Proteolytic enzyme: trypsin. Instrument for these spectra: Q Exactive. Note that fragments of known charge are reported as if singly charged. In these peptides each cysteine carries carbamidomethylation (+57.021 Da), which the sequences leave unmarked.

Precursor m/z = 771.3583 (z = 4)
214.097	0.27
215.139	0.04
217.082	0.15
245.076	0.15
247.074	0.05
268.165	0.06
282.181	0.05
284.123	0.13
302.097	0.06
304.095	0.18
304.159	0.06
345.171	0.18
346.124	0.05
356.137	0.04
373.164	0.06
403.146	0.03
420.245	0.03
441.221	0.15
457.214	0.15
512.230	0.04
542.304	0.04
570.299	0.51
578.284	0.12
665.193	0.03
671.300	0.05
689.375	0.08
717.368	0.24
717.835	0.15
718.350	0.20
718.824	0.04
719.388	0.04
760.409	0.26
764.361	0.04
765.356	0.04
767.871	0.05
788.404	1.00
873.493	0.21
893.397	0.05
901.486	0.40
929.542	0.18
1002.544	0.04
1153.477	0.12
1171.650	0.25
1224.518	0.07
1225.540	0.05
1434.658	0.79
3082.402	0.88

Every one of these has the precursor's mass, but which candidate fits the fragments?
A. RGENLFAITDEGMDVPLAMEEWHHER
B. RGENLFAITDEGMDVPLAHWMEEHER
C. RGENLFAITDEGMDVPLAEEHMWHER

Result: A, RGENLFAITDEGMDVPLAMEEWHHER. b and y ions matched: 15 for A, 12 for B and 12 for C.

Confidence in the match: confident
Fragment assignments: 215.14 IT internal, 217.08 TD internal, 245.08 DE internal, 247.07 MD internal, 282.18 PLA internal, 302.10 DEG internal, 304.10 GMD internal, 304.16 y2, 346.12 TDE internal, 403.15 TDEG internal, 441.22 y3, 457.21 b4, 542.30 a5, 570.30 b5, 578.28 y4, 671.30 PLAMEE internal, 689.38 a6, 717.37 b6, 717.84 b13^2+, 760.41 a7, 764.36 y5, 788.40 b7, 873.49 a8, 893.40 y6, 901.49 b8, 1002.54 b9, 1153.48 y8, 1224.52 y9, 1434.66 b13, 3082.40 precursor